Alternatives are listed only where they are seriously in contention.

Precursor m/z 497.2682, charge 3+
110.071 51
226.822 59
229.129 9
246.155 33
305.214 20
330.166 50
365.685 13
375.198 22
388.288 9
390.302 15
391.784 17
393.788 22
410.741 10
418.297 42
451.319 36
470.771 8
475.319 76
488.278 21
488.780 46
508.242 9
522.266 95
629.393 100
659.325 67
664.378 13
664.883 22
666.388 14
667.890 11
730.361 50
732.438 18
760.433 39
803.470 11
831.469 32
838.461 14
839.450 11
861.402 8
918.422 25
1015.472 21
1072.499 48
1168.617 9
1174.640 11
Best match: [TMTpro]-IGPGMAHFEAR (near certain)
Calculated monoisotopic mass: 1488.7832 Da
Bonds covered: 9 of 10
Organism: Bdellovibrio bacteriovorus
Measured neutral mass: 1488.783 Da
Order taken from the database: A10-R11
Identified fragments:
110.071 51 imm H
226.822 59 ?
229.129 9 y2-17
246.155 33 y2
305.214 20 intact tag
330.166 50 y5^2
365.685 13 y6^2
375.198 22 y3
388.288 9 ?
390.302 15 a1
391.784 17 ?
393.788 22 ?
410.741 10 ?
418.297 42 b1
451.319 36 ?
470.771 8 ?
475.319 76 b2
488.278 21 ?
488.780 46 ?
508.242 9 y9^2
522.266 95 y4
629.393 100 b4
659.325 67 y5
664.378 13 ?
664.883 22 ?
666.388 14 ?
667.890 11 ?
730.361 50 y6
732.438 18 a5
760.433 39 b5
803.470 11 a6
831.469 32 b6
838.461 14 ?
839.450 11 ?
861.402 8 y7
918.422 25 y8
1015.472 21 y9
1072.499 48 y10
1168.617 9 ?
1174.640 11 ?

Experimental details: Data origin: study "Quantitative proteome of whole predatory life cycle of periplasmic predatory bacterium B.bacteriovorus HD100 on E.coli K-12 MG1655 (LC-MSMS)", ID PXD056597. The biological material was derived from Bdellovibrio bacteriovorus HD100. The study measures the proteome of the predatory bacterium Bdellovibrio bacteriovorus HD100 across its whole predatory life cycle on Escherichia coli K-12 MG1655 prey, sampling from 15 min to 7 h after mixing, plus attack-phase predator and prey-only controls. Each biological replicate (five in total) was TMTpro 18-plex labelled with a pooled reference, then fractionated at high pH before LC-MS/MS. Sample conditions: strain: HD100 and K-12 MG1655; material: cell pellet; genotype: wild type; medium: Ca/HEPES buffer. Digested with trypsin. Which instrument? Orbitrap Fusion Lumos.